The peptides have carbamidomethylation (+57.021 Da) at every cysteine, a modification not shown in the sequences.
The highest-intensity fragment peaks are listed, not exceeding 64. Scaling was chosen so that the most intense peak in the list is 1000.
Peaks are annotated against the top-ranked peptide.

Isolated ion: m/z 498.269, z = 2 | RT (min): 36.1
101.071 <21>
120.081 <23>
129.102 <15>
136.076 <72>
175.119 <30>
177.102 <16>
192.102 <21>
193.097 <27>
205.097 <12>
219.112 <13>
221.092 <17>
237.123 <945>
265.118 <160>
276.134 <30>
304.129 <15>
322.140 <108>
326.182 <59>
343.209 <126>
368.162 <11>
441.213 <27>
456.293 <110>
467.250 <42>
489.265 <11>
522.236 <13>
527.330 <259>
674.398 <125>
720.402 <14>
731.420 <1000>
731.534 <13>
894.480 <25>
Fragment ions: 175.119 y1, 343.209 y3, 456.293 y4, 527.330 y5, 674.398 y6, 731.420 y7, 894.480 y8, 265.118 b2, 322.140 b3, 326.182 y3-NH3, 304.129 b3-H2O, 522.236 b5-H2O, 237.123 a2, 489.265 parent-H2O(2+), 177.102 internal GF-CO, 193.097 internal YG-CO, 205.097 internal GF, 219.112 internal FA, 221.092 internal YG, 276.134 internal GFA, 368.162 internal YGF, 120.081 imm(F), 136.076 imm(Y)
Likeliest peptide: TYGFALPAR
ID confidence: almost certain, 99%
Other contenders: none
Modifications: none; Formula: C47H70N12O12; Monoisotopic mass: 994.5236 Da; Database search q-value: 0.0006

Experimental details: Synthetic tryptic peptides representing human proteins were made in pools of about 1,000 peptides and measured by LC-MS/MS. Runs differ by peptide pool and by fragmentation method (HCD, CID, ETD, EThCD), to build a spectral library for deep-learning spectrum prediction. Synthetic tryptic peptide pools, 1 h LC gradient, Orbitrap Fusion Lumos, DDA with HCD, ion trap CID, ETD fragmentation methods. The sample: run type: standard; material: synthetic tryptic peptide pool. Fragmentation used: HCD. Material: synthetic peptides.